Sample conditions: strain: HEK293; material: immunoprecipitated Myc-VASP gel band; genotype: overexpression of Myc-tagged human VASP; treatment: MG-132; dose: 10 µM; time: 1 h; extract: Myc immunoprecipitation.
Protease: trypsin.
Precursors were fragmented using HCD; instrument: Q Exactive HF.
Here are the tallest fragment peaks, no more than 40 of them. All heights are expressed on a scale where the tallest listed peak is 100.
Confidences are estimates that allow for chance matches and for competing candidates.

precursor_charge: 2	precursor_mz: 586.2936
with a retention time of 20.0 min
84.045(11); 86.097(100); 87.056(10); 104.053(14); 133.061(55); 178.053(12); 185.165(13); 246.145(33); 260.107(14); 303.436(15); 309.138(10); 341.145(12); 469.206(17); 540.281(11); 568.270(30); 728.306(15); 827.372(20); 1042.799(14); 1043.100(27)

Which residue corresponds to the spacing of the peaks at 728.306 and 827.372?
Here the gap is 99.066, a match for valine (V) with its residue mass of 99.068.

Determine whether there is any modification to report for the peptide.
No, none to report.

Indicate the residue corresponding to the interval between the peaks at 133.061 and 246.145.
They sit 113.084 apart, and that matches leucine or isoleucine (L/I) (residue mass 113.084).

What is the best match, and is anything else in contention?
- MQPDQQVVIN | 99%

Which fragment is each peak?
- imm. Q-NH3, 84.045
- imm. L/I, 86.097
- imm. N, 87.056
- imm. M, 104.053
- y1, 133.061
- y2, 246.145
- b2, 260.107
- internal QPD, 341.145
- internal QPDQ, 469.206
- internal PDQQV, 568.270
- b6, 728.306
- b7, 827.372

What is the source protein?
Vasodilator-stimulated phosphoprotein (VASP, P50552), residues 54 to 63.

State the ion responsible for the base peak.
At m/z 86.097 the ion is imm. L/I, which denotes the immonium ion of leucine or isoleucine.

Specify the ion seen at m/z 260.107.
Ion: b2. m/z: 260.107. Corresponds to the first 2 residues (MQ), charge 1+.

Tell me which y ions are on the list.
y1 and y2.